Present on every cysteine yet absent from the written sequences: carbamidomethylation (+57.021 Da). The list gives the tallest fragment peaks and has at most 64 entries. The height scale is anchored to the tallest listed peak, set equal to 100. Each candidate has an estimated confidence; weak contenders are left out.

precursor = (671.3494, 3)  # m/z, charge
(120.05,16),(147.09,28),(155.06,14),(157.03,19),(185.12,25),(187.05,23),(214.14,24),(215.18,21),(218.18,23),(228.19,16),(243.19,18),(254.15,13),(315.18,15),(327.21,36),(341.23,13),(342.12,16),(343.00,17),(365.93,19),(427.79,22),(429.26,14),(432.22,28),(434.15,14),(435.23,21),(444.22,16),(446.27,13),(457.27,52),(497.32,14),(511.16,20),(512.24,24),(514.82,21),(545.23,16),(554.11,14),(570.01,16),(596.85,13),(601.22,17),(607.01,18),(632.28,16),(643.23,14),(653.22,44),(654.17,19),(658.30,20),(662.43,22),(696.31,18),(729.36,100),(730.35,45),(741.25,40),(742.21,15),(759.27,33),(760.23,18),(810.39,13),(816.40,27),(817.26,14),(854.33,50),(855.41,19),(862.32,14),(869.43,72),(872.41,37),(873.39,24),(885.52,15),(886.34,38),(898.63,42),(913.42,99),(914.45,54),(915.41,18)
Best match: GPCTLETLINPSPSIVDAK (secure)
Modifications: only the fixed ones | Elemental formula: C87H146N22O30S | Precursor error: -1.6 ppm | Share of listed intensity explained: 49% | Backbone bonds with an ion: 12 of 18 | Protein match: Ral GTPase-activating protein subunit alpha-2 (Ralgapa2, A3KGS3) | Location: 167-185 | Protein's organism: Mus musculus | Measured neutral mass: 2011.026 Da
Interpreted peaks:
(120.05,16) (?),(147.09,28) (y_1+),(155.06,14) (b_2+),(157.03,19) (?),(185.12,25) (?),(187.05,23) (?),(214.14,24) (?),(215.18,21) (?),(218.18,23) (y_2+),(228.19,16) (?),(243.19,18) (?),(254.15,13) (?),(315.18,15) (b_3+ or y_3-H2O+),(327.21,36) (?),(341.23,13) (?),(342.12,16) (?),(343.00,17) (?),(365.93,19) (?),(427.79,22) (?),(429.26,14) (?),(432.22,28) (y_4+),(434.15,14) (?),(435.23,21) (?),(444.22,16) (?),(446.27,13) (?),(457.27,52) (y_9++),(497.32,14) (?),(511.16,20) (b_5-H2O+),(512.24,24) (?),(514.82,21) (?),(545.23,16) (y_5+),(554.11,14) (?),(570.01,16) (?),(596.85,13) (?),(601.22,17) (?),(607.01,18) (?),(632.28,16) (y_6+),(643.23,14) (?),(653.22,44) (?),(654.17,19) (?),(658.30,20) (b_6+),(662.43,22) (?),(696.31,18) (?),(729.36,100) (y_7+),(730.35,45) (y_7+ isotope),(741.25,40) (b_7-H2O+),(742.21,15) (b_7-H2O+ isotope),(759.27,33) (b_7+),(760.23,18) (b_7+ isotope),(810.39,13) (?),(816.40,27) (y_8+),(817.26,14) (y_8+ isotope),(854.33,50) (b_8-H2O+),(855.41,19) (b_8-H2O+ isotope),(862.32,14) (?),(869.43,72) (?),(872.41,37) (b_8+),(873.39,24) (b_8+ isotope),(885.52,15) (?),(886.34,38) (?),(898.63,42) (?),(913.42,99) (y_9+),(914.45,54) (y_9+ isotope),(915.41,18) (?)

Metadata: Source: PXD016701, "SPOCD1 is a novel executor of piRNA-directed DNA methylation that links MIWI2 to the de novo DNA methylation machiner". organism=Mus musculus. Sample details: material: foetal testis; time: embryonic day 16.5; genotype: Spocd1 HA-tagged (Spocd1HA/+); treatment: benzonase; extract: anti-HA immunoprecipitation. Proteins were digested with trypsin. The instrument in this experiment was Orbitrap Fusion Lumos; ions were fragmented by HCD. Low-resolution MS/MS; allow 0.5 m/z on fragment masses.